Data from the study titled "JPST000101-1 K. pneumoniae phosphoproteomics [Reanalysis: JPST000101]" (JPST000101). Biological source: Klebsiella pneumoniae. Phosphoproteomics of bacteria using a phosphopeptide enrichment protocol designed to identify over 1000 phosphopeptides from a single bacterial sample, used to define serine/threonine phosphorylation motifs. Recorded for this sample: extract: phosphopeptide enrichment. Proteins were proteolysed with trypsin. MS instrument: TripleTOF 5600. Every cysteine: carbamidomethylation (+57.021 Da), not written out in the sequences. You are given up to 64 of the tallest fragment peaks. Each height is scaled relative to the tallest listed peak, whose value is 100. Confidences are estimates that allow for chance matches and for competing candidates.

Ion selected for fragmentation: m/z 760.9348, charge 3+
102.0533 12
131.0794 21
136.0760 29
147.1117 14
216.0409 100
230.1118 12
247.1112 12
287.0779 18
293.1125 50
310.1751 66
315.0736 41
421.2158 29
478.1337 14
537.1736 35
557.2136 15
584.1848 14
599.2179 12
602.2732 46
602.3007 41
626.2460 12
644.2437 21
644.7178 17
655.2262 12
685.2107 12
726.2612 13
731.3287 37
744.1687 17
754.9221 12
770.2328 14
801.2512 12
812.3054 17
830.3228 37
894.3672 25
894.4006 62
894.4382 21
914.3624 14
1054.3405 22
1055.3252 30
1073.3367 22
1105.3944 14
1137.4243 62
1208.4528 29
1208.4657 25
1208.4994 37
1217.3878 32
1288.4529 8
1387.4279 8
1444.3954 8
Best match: ASNKY(ph)GEY(ph)AY(ph)YEYEYK
P(correct): 0.95
Modified residues: phosphorylation on Y5, phosphorylation on Y8 and phosphorylation on Y10; Formula: C96H128N19O40P3; Calculated mass: 2279.7779 Da; Matched intensity: 66%; Stretches of unproven order: S2-Y5, G6-E7, Y13-E14
Fragment assignments:
ion	m/z
a2	131.08
immonium Y	136.08
y1	147.11
immonium Y(ph)	216.04
internal Y(ph)A-CO	287.08
internal YE	293.11
y2	310.18
internal Y(ph)A	315.07
y3-H2O	421.22
b8^2+	537.17
y4	602.27
b5	644.24
b10-H2O^2+	685.21
y5	731.33
precursor-H2O^3+	754.92
b7-H2O	812.31
b7	830.32
y6	894.40
b8-H2O	1055.33
b8	1073.34
y15^2+	1105.39
y7	1137.42
y8	1208.45
b10	1387.43